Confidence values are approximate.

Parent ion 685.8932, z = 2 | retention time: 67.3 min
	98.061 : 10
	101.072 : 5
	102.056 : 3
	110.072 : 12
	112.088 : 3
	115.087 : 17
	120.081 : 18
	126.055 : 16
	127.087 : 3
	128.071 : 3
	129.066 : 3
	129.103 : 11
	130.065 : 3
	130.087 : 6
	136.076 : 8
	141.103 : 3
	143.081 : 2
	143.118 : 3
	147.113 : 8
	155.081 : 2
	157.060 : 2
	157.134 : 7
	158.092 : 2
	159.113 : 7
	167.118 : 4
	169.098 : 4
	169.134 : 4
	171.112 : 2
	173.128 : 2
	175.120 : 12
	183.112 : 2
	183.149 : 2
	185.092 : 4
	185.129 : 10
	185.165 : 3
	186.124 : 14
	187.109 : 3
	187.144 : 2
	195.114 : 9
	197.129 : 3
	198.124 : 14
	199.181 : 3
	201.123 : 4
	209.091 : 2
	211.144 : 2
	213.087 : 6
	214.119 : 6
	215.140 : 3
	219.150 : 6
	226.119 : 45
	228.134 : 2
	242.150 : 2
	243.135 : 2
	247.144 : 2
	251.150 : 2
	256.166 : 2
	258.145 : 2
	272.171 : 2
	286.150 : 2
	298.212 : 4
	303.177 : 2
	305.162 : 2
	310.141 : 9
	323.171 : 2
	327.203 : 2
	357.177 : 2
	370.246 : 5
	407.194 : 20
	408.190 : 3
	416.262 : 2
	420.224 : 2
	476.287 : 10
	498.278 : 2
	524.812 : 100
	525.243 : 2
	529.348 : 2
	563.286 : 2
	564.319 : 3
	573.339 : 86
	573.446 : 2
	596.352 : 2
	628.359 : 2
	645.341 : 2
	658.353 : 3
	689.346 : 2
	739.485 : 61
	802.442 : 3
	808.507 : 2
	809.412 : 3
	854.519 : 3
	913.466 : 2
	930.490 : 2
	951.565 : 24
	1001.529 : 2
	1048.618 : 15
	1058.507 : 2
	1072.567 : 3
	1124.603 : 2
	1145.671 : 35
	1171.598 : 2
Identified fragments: 175.120 (y1 +R) | 303.177 (y2 +Q) | 416.262 (y3 +L) | 529.348 (y4 +L) | 739.485 (y6 +PL) | 370.246 (y6^2) | 854.519 (y7 +D) | 951.565 (y8 +P) | 476.287 (y8^2) | 1048.618 (y9 +P) | 524.812 (y9^2) | 1145.671 (y10 +P) | 573.339 (y10^2) | 226.119 (b2 +PQ) | 323.171 (b3 +P) | 420.224 (b4 +P) | 158.092 (y1-NH3) | 286.150 (y2-NH3) | 628.359 (y11-H2O^2) | 209.091 (b2-NH3) | 305.162 (b3-H2O) | 198.124 (a2) | 167.118 (int PP-CO) | 183.149 (int PL-CO) | 185.092 (int PD-CO) | 195.114 (int PP) | 211.144 (int PL) | 213.087 (int PD) | 242.150 (int LQ) | 310.141 (int PPD) | 407.194 (int PPPD) | 101.072 (imm. Q) | 112.088 (imm. R-NH3)
Best candidate: PQPPPDPLLLQR
Confidence: confident
Theoretical neutral mass: 1369.7718 Da
Share of listed intensity explained: 64%
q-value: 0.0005
Protein: Fermitin family homolog 3 (FERMT3, Q86UX7)
Residues: 201-212
Species: Homo sapiens
Order taken from the database: P1-Q2, P7-L8

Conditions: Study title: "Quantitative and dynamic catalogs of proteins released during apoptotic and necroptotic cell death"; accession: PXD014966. Taxonomy: Homo sapiens. Conditions of this sample: time: 1 h; method: label-free. Cleaved with trypsin. Spectra were acquired by HCD fragmentation.